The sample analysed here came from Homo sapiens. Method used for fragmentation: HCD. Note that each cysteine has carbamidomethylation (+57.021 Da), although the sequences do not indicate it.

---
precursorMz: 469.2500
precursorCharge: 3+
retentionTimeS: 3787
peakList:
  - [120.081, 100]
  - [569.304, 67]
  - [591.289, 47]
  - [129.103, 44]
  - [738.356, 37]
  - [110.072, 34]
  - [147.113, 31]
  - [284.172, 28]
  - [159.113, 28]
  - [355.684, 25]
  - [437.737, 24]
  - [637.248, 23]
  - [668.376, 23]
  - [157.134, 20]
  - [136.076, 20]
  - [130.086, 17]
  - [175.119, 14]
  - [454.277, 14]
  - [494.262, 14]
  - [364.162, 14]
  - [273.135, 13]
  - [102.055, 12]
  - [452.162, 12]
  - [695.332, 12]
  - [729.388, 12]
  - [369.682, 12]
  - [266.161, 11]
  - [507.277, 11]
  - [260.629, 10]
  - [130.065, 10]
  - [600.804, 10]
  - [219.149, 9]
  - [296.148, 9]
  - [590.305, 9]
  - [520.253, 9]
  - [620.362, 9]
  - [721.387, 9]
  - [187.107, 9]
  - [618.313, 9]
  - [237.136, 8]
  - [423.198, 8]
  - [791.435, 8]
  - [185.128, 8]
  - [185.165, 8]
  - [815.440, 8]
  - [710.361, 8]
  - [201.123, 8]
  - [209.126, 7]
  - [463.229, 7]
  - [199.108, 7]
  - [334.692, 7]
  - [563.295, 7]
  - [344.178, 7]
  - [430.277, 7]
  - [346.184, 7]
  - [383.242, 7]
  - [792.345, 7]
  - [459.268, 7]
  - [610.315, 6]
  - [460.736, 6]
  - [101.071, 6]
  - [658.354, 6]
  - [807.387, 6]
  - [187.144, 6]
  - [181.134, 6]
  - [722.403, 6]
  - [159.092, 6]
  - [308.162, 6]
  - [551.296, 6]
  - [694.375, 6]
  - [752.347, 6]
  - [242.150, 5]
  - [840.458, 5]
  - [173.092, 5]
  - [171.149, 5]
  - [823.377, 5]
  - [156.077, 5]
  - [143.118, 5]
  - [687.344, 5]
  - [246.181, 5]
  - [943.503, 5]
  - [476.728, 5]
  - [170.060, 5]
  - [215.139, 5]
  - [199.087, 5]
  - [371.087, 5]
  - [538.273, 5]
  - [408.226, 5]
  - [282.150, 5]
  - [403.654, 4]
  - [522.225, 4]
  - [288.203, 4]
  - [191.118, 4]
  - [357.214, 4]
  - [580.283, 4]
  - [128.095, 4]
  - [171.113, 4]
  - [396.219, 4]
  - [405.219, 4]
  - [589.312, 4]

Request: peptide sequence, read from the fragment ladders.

Precursor m/z 469.2500, charge 3+, neutral mass 1404.728 Da.

Beginning at water plus a proton (19.018), read the y ions from the C-terminus:
y1 147.113: +128.095 = K
y2 284.172: +137.059 = H
y3 383.242: +99.070 = V
y4 454.277: +71.035 = A
y5 569.304: +115.027 = D
y6 668.376: +99.072 = V
y7 815.440: +147.064 = F
y 943.503: +128.063 = a gap that could be Q, or A + G
What is left from the last y ion to MH+: 462.23 = an open gap

b ladder from the N-terminus, baseline proton = 1.007:
b 364.162: +363.155 = an open gap
b 463.229: +99.067 = V
b 520.253: +57.024 = G
b 591.289: +71.036 = A
b 738.356: +147.067 = F

Reading, N- to C-terminus: (363.155 Da)VGAFVDAVHK (unresolved stretches are given as masses).

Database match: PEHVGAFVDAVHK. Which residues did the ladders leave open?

PEH accounts for the 363.155 gap (calc. 363.154).
The peptide's calculated mass is 1404.715 Da.

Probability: 99%
Assigned peaks:
y1 +K 147.113
y2 +H 284.172
y3 +V 383.242
y4 +A 454.277
y5 +D 569.304
y6 +V 668.376
y6²⁺ 334.692
y7 +F 815.440
y7²⁺ 408.226
y9 +GA 943.503
b3 +PEH 364.162
b4 +V 463.229
b5 +G 520.253
b5²⁺ 260.629
b6 +A 591.289
b6²⁺ 296.148
b7 +F 738.356
b7²⁺ 369.682
b9²⁺ +VD 476.728
y1-H2O 129.103
y1-NH3 130.086
y2-H2O 266.161
y5-H2O 551.296
a2 199.108
a6 563.295
a7 710.361
int(AV-CO) 143.118
int(AV) 171.113
int(HV) 237.136
int(EHVG) 423.198
Imm-E 102.055
Imm-H 110.072
Imm-F 120.081